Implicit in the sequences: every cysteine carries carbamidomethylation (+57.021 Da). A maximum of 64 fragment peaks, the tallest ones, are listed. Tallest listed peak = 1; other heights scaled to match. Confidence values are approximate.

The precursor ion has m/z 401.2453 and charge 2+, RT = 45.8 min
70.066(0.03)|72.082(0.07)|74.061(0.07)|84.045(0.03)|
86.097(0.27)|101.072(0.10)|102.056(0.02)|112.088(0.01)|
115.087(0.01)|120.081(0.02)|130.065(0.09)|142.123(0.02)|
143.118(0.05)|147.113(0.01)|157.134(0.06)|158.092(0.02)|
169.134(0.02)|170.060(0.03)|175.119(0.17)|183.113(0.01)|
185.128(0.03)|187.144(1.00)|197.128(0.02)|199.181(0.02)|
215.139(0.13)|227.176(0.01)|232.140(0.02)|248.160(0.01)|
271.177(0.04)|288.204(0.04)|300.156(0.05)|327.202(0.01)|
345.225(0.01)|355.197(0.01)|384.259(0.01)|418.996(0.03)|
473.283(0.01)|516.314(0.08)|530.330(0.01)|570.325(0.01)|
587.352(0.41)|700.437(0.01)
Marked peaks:
  187.144 a2
  587.352 y5
  86.097 imm L/I
  175.119 y1
  215.139 b2
  516.314 y4
  74.061 a1
  157.134 int. LA-CO
  300.156 int. LAD
  271.177 y2-NH3
  288.204 y2
  185.128 int. LA
  197.128 b2-H2O
  158.092 y1-NH3
  199.181 int. LI-CO
  384.259 y3-NH3
  700.437 y6
  227.176 int. LI
  112.088 imm R-NH3
  570.325 y5-NH3
Possible peptides:
  TLADLIR, 95%
Mods: none
Formula: C35H64N10O11
Calculated mass: 800.4756 Da
Error: +0.6 ppm
Bond coverage: 5 of 6
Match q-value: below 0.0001
Source protein: FAD dependent oxidoreductase domain-containing protein (FRAAL6023, Q0RD27)
Protein's organism: Frankia alni
Residues whose order the peaks leave open: D4-L5

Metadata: Material from Frankia alni ACN14a was analysed. The peptides result from digestion with trypsin. Acquisition was done on Q Exactive.